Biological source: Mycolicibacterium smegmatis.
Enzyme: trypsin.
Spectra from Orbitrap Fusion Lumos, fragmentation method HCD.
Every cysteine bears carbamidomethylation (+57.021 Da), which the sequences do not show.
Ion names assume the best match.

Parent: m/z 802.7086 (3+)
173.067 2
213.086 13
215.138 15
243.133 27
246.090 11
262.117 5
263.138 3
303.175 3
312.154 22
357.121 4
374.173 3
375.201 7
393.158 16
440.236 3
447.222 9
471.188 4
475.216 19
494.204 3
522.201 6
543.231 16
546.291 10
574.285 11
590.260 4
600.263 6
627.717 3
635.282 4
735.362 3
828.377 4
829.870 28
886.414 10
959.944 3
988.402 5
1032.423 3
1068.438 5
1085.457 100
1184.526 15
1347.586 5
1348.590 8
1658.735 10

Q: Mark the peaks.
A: 303.175 [y3], 440.236 [y4], 600.263 [y5], 828.377 [y7], 988.402 [y8], 1085.457 [y9], 543.231 [y9(2+)], 1184.526 [y10], 1347.586 [y11], 1658.735 [y14], 829.870 [y14(2+)], 886.414 [y15(2+)], 959.944 [y16(2+)], 243.133 [b2], 374.173 [b3], 635.282 [b5], 1068.438 [y9-NH3], 471.188 [b4-NH3], 215.138 [a2], 213.086 [int. PD], 246.090 [int. MN], 262.117 [int. NF], 263.138 [int. VY], 312.154 [int. PDV], 375.201 [int. NFL], 393.158 [int. MNF], 475.216 [int. PDVY], 522.201 [int. EMNF], 574.285 [int. PDVYV], 1348.590 [y11 13C]

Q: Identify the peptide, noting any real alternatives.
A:
  IEMNFLPDVYVPCEVCHGAR, confident